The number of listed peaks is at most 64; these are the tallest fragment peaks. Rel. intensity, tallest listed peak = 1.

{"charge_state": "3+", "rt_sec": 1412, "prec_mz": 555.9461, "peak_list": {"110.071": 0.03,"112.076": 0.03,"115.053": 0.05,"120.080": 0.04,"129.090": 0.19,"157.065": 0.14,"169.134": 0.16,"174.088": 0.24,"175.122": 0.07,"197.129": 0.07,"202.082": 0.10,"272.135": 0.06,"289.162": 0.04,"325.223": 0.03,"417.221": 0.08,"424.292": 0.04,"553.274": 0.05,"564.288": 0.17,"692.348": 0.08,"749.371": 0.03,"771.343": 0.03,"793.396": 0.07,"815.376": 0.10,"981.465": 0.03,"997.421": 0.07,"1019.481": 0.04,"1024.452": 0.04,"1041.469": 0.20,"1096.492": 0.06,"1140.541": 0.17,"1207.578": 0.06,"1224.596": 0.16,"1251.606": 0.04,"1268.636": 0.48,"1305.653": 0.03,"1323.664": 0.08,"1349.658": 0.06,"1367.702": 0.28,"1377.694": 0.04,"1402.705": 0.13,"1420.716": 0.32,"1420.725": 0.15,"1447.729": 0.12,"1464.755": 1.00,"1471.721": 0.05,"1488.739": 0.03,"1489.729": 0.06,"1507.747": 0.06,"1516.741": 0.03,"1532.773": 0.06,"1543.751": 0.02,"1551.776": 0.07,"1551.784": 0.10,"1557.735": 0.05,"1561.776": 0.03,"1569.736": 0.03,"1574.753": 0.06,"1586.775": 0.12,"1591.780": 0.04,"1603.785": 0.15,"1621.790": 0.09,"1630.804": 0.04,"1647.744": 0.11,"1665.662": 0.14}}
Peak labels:
289.16,y2 +NR
417.22,y3 +Q
564.29,y4 +F
692.35,y5 +Q
793.40,y6 +T
1041.47,y8 +PE[Cation:Na]
1140.54,y9 +V
1268.64,y10 +K
1367.70,y11 +V
1464.76,y12 +P
1551.78,y13 +S
202.08,b2 +NS
272.14,y2-NH3
1024.45,y8-NH3
1251.61,y10-NH3
1447.73,y12-NH3
174.09,a2
169.13,int PV-CO
197.13,int PV
325.22,int PVK
424.29,int PVKV
120.08,F immonium
First choice: NSPVKVPETQFQNR with a sodium ion in place of a proton (+21.982 Da); the site is not settled, highly likely, 90%
Protein match: Guanylate cyclase (EOD39_8564, A0A662YZ26); Protein positions: 1550-1563

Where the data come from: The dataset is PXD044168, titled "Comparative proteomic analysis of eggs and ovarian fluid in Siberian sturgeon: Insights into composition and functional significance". Organism(s): Acipenser baerii. Cleavage enzyme: trypsin. Instrument of acquisition: Orbitrap Exploris 480.